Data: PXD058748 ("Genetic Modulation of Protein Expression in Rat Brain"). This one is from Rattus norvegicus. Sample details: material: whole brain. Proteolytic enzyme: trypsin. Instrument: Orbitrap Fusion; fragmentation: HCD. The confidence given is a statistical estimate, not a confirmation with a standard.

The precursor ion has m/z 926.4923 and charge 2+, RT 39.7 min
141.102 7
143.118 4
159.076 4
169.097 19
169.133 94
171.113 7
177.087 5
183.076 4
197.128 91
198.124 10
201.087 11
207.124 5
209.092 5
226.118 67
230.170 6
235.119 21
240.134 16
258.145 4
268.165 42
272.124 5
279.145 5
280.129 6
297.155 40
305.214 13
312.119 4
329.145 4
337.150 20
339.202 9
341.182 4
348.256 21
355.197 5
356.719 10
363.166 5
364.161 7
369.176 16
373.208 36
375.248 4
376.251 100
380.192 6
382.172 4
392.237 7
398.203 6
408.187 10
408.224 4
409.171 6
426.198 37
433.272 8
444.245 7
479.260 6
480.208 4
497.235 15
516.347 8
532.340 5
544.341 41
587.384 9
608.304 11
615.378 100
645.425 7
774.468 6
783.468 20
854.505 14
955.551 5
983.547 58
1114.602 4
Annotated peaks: {"b1 +[TMTpro]-Q": 433.272, "b2 +V": 532.340, "b3 +I": 645.425, "b4 +E": 774.468, "y2-H2O": 226.118, "b7-H2O": 1114.602, "tag ion": 305.214}
Candidate: [TMTpro]-QVIEEQTLPHEPQ (0.90)
Chemical formula: C75[13C]7H131N19[15N]2O27
Mass error: +0.1 ppm
Bonds covered: 4 of 12
Residues whose order the peaks leave open: E5-Q13